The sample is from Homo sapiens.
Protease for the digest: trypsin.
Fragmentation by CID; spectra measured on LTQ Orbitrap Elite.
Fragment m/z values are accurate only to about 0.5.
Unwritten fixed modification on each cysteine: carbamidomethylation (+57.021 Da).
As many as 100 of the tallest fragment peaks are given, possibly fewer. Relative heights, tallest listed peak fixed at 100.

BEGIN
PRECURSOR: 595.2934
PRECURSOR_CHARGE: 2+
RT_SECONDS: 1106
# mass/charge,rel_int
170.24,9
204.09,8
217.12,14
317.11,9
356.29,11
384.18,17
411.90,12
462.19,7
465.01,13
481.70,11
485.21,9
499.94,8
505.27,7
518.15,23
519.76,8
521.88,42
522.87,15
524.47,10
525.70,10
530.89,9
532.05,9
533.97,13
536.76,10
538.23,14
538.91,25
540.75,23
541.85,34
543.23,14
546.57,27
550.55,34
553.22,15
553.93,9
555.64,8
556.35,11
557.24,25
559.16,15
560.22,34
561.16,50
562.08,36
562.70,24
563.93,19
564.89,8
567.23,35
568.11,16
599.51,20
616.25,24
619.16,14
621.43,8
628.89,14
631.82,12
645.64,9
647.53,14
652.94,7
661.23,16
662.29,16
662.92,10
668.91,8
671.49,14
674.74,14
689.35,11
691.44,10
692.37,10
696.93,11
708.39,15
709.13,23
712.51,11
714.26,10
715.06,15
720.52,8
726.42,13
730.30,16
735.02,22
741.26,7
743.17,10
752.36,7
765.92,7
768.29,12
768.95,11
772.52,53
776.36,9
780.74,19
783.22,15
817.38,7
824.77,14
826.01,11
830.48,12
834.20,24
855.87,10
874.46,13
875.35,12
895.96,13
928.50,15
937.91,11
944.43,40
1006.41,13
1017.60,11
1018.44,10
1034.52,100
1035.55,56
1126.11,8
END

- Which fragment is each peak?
  y3 +SIH	356.29
y5 +PY	616.25
y6 +R	772.52
y8 +AT	944.43
b3 +NMA	317.11
b7	834.20
b9 +SI	1034.52
b5-NH3	557.24
b7-NH3	817.38
b9 M+1	1035.55

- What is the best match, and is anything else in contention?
  NMATRPYSIH (prob. 99%)

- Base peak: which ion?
  m/z 1034.52: b9, the first 9 residues (NMATRPYSI), charge 1+.